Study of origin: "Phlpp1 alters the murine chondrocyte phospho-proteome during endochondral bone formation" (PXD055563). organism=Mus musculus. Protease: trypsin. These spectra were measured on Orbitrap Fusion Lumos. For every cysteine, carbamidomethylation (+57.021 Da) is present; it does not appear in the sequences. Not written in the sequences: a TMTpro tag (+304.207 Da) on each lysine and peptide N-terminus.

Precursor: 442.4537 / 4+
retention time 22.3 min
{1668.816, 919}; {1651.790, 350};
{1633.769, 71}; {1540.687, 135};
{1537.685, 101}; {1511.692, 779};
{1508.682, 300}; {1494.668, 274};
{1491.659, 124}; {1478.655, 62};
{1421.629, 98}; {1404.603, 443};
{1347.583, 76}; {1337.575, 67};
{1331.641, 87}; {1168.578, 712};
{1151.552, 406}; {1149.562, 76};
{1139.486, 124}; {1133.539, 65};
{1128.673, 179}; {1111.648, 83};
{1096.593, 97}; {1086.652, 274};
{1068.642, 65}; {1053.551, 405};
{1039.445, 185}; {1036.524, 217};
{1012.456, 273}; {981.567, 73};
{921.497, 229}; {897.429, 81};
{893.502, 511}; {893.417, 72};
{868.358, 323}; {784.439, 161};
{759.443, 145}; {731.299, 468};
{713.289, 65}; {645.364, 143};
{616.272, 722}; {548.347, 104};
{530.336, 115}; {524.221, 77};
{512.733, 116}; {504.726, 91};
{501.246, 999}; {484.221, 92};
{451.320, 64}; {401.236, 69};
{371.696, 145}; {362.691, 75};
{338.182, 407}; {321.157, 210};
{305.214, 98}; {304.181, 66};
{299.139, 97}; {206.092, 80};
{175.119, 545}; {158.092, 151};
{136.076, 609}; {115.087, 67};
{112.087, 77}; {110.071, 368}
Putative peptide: S[Phospho]RDRHDDYYR (confident)
PTMs: phosphorylation on S1
Calculated monoisotopic mass: 1765.7858 Da
Error: -0.1 ppm
Taxon: Mus musculus
Observed mass: 1765.786 Da
Ion assignments: 110.07 imm(H), 112.09 imm(R-17), 136.08 imm(Y), 158.09 y1-17, 175.12 y1, 305.21 intact tag, 321.16 y2-17, 338.18 y2, 401.24 b4-98^2+, 484.22 y3-17, 501.25 y3, 512.73 y7^2+, 524.22 int. DRHD, 530.34 b2-98, 616.27 y4, 645.36 b3-98, 713.29 y5-18, 731.30 y5, 868.36 y6, 1053.55 b6-98, 1139.49 y8, 1168.58 b7-98, 1331.64 b8-98